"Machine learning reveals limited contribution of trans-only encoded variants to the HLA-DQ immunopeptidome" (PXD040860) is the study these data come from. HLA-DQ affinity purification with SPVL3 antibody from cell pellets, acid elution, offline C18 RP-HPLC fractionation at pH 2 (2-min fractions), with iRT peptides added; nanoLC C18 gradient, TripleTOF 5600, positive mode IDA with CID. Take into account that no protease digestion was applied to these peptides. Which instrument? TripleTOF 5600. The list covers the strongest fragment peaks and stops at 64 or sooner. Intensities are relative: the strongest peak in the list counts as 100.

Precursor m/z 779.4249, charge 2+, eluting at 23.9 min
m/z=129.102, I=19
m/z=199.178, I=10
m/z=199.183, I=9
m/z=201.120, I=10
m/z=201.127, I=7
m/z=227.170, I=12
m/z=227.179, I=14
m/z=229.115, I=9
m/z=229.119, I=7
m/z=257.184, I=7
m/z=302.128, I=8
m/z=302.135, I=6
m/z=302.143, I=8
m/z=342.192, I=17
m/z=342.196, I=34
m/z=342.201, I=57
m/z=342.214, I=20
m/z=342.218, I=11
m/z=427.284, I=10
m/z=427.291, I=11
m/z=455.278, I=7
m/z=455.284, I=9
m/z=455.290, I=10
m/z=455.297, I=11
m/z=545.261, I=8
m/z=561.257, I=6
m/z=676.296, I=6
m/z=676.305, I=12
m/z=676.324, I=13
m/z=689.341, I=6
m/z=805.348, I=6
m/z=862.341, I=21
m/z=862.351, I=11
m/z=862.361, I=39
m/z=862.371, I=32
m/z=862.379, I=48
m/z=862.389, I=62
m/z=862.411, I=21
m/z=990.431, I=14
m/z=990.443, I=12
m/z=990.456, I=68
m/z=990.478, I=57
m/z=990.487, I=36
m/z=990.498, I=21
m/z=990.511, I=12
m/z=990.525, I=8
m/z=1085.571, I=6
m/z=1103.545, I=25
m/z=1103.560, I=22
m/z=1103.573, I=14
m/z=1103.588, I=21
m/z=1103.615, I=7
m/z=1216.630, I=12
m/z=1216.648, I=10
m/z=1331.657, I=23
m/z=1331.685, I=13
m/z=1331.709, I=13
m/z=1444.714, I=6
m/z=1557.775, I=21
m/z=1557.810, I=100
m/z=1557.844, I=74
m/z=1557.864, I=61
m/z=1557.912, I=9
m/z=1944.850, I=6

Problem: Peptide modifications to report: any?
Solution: No reportable modification.

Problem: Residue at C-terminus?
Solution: Glutamate (E).

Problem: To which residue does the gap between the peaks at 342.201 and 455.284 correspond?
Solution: The match is leucine or isoleucine (L/I): gap 113.083, residue mass 113.084.

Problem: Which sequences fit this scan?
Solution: ILDIIKGEMSRPGE
Confidence in the match: firm, 99%

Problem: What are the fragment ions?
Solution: 199.18 a2, 302.14 y3, 342.20 b3, 427.29 a4, 455.28 b4, 545.26 y5, 676.31 y6, 805.35 y7, 862.37 y8, 1103.55 y10, 1216.63 y11, 1331.66 y12, 1557.81 precursor

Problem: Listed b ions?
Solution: b3 and b4.

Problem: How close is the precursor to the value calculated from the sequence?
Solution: Expected m/z 779.4189; deviation +7.7 ppm.

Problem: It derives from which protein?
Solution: Prosaposin (PSAP, P07602), residues 117 to 130.